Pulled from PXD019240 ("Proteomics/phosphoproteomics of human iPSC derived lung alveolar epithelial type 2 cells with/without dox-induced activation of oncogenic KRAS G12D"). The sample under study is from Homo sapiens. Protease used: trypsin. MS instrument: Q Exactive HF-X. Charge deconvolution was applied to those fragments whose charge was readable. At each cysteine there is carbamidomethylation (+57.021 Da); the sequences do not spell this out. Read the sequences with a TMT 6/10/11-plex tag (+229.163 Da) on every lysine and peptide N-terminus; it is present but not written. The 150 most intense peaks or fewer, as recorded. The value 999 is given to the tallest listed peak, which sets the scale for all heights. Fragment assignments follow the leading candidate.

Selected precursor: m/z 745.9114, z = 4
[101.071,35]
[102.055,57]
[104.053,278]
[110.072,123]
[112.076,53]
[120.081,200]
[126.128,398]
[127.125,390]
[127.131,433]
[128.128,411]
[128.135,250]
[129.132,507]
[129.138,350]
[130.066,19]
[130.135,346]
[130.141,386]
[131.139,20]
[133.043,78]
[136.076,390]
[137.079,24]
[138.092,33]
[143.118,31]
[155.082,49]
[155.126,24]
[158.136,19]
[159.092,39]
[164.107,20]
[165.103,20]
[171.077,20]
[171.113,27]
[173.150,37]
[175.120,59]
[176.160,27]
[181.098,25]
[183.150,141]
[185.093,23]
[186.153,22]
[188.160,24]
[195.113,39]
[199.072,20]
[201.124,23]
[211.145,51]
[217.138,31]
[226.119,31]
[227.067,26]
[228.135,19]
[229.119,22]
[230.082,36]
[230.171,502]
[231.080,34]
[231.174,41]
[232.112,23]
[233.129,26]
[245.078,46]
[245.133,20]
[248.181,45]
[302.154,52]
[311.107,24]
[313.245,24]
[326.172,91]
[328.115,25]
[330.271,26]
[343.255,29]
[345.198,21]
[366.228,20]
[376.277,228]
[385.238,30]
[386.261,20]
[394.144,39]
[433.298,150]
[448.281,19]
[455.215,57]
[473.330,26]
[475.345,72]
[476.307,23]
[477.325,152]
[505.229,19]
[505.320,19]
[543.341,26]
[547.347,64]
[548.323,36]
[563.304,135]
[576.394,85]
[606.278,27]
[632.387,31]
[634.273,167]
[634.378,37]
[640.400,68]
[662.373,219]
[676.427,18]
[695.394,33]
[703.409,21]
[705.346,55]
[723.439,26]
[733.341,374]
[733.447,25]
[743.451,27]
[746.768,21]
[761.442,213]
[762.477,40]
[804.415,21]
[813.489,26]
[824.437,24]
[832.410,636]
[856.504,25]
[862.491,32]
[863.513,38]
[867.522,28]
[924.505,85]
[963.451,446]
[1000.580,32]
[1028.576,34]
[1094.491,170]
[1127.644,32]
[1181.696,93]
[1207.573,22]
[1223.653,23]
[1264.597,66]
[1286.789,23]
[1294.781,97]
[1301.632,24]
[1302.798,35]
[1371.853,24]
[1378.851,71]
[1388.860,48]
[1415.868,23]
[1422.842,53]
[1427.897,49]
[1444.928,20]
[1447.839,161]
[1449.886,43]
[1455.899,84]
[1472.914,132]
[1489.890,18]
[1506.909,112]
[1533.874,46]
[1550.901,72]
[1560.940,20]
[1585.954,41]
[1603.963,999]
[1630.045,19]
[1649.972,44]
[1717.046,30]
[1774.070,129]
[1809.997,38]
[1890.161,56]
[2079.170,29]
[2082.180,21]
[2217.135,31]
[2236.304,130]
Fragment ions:
  376.28 y1 +K
  477.33 y2 +T
  576.39 y3 +V
  762.48 y4 +W
  863.51 y5 +T
  1378.85 y8 +GKT
  1449.89 y9 +A
  1506.91 y10 +G
  1603.96 y11 +P
  1717.05 y12 +L
  1774.07 y13 +G
  345.20 b1 +D
  505.23 b2 +C
  634.27 b3 +E
  733.34 b4 +V
  832.41 b5 +V
  963.45 b6 +M
  1094.49 b7 +M
  1207.57 b8 +I
  1264.60 b9 +G
  1489.89 y10-NH3
  1585.95 y11-H2O
  606.28 a3
  705.35 a4
  804.42 a5
  143.12 internal IG-CO
  155.08 internal PG
  171.11 internal IG
  183.15 internal LP-CO
  201.12 internal VT
  211.15 internal LP
  217.14 internal MI-CO
  226.12 internal PGA
  229.12 internal EV
  245.13 internal MI
  302.15 internal MIG
  640.40 internal PGAGK
  102.06 immonium E
  104.05 immonium M
  133.04 immonium C(cam)
  159.09 immonium W
  230.17 whole tag
  126.13 reporter ion
  127.13 reporter ion
  127.13 reporter ion
  128.13 reporter ion
  128.14 reporter ion
  129.13 reporter ion
  129.14 reporter ion
  130.14 reporter ion
  130.14 reporter ion
  131.14 reporter ion
  231.17 whole tag isotope
Potential peptides:
* DCEVVMMIGLPGAGKTTWVTK	high
Intensity explained: 65%; Bonds covered: 18 of 20; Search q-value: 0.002; Organism: Homo sapiens; Measured neutral mass: 2979.616 Da